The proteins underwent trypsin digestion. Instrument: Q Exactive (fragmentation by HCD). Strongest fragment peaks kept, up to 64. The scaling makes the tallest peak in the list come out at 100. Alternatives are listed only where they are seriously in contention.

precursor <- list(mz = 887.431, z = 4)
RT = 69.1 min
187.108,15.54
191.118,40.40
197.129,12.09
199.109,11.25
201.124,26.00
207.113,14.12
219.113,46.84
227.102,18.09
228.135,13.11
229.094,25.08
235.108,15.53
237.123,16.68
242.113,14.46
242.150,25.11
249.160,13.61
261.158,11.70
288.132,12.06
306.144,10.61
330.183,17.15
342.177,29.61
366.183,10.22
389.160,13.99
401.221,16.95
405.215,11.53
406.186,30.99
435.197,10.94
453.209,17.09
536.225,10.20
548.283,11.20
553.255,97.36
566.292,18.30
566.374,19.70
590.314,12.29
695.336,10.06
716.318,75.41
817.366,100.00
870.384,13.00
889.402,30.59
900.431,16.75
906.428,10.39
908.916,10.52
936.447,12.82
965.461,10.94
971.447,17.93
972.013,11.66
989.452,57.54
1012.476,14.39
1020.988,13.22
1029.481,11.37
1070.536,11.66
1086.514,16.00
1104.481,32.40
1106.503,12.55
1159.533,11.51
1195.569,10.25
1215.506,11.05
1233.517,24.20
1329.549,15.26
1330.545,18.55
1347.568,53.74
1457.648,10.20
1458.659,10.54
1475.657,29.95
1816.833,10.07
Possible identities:
1) FAFSLETSASTAYLQINNLKNEDTATYFC(+57.02)AR (0.99)
Modifications: carbamidomethylation on C29
Theoretical neutral mass: 3545.6773 Da
Matched intensity: 77%
Bond coverage: 17 of 30
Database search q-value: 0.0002
Order taken from the database: F1-A2, T7-L14, N17-L19, T24-A25, C29-R31
Interpreted peaks:
m/z 406.186: y3 +C(+57.02)AR
m/z 553.255: y4 +F
m/z 716.318: y5 +Y
m/z 817.366: y6 +T
m/z 989.452: y8 +TA
m/z 1104.481: y9 +D
m/z 1233.517: y10 +E
m/z 1347.568: y11 +N
m/z 1475.657: y12 +K
m/z 1816.833: y15 +NNL
m/z 908.916: y15^2+
m/z 965.461: y16^2+ +I
m/z 1029.481: y17^2+ +Q
m/z 219.113: b2 +FA
m/z 366.183: b3 +F
m/z 453.209: b4 +S
m/z 566.292: b5 +L
m/z 695.336: b6 +E
m/z 389.160: y3-NH3
m/z 536.225: y4-NH3
m/z 870.384: y7-H2O
m/z 971.447: y8-H2O
m/z 1215.506: y10-H2O
m/z 1329.549: y11-H2O
m/z 1330.545: y11-NH3
m/z 1457.648: y12-H2O
m/z 1020.988: y17-NH3^2+
m/z 435.197: b4-H2O
m/z 548.283: b5-H2O
m/z 936.447: b9-H2O
m/z 1195.569: b12-H2O
m/z 191.118: a2
m/z 201.124: internal SL
m/z 207.113: internal FS-CO
m/z 228.135: internal IN
m/z 229.094: internal NN
m/z 235.108: internal FS
m/z 242.150: internal LQ
m/z 288.132: internal AFS-H2O
m/z 306.144: internal AFS
m/z 342.177: internal INN
m/z 405.215: internal YLQ
m/z 1458.659: y12-H2O M+1